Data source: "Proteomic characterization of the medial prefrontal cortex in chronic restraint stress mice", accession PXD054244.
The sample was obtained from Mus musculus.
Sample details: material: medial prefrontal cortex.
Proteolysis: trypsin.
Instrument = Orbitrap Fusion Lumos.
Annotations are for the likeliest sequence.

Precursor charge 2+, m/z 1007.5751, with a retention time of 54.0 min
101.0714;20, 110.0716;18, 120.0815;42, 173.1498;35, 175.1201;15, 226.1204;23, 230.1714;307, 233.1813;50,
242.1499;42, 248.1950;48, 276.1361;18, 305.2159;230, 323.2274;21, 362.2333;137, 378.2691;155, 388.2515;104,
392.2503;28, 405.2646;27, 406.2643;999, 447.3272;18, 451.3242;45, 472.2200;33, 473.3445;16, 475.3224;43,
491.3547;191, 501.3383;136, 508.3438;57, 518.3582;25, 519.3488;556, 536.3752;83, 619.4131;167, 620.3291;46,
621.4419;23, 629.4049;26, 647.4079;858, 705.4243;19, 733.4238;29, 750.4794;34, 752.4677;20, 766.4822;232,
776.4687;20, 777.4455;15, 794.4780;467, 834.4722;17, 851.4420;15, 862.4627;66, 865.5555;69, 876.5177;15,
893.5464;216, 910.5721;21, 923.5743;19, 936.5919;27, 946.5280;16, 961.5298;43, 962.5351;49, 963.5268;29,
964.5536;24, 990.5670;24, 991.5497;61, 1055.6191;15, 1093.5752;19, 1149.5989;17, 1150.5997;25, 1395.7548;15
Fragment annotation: 305.2159: tag ion, 392.2503: b1, 451.3242: y1, 508.3438: y2, 620.3291: b4, 705.4243: a5, 733.4238: b5, 752.4677: y4, 834.4722: a6, 862.4627: b6, 865.5555: y5, 961.5298: b7, 962.5351: b7 isotope, 1149.5989: b9
Best hit: (tmtpro)-SGGNLEVMGLMLGK(tmtpro), probability 0.90
PTMs: a TMTpro tag on the N-terminus and a TMTpro tag on K14
Formula: C75[13C]14H154N18[15N]4O25S2
Theoretical neutral mass: 2013.1248 Da
Share of listed intensity explained: 12%
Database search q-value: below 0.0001
Protein: COP9 signalosome complex subunit 5 (Cops5, O35864)